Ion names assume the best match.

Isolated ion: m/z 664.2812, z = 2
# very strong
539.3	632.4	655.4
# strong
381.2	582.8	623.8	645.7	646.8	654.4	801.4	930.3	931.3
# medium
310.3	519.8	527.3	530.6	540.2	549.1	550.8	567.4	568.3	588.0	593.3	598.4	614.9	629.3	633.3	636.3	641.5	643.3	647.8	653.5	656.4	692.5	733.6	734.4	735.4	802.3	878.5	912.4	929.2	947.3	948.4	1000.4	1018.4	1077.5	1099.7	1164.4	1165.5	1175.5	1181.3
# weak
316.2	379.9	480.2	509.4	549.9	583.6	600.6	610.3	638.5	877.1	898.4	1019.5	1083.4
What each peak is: 310.3 -> y2, 381.2 -> y3, 480.2 -> y4, 527.3 -> b4, 539.3 -> y9++, 567.4 -> y5, 582.8 -> y10++, 636.3 -> y6-H2O, 654.4 -> y6, 655.4 -> parent-H2O++, 801.4 -> y7, 802.3 -> y7 M+1, 912.4 -> y8-H2O, 930.3 -> y8 or b8-NH3, 947.3 -> b8, 1000.4 -> b9-H2O, 1018.4 -> b9, 1019.5 -> b9 M+1, 1077.5 -> y9, 1164.4 -> y10, 1165.5 -> y10 M+1, 1181.3 -> b10
Candidate peptides:
#1 YSM[Oxidation]EM[Oxidation]SSVAYK	0.99
Mods: oxidation on M3 and oxidation on M5
Formula: C56H86N12O21S2
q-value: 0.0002
Observed mass: 1326.548 Da
Order not shown by the fragments: M3-E4

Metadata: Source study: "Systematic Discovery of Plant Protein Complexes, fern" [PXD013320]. Organism: Ceratopteris richardii. Experimental condition: run type: fraction series; material: frond extract; extract: native extract, size exclusion chromatography. Proteolytic enzyme: trypsin. Which instrument? Orbitrap Fusion. Fragment m/z values are accurate only to about 0.5.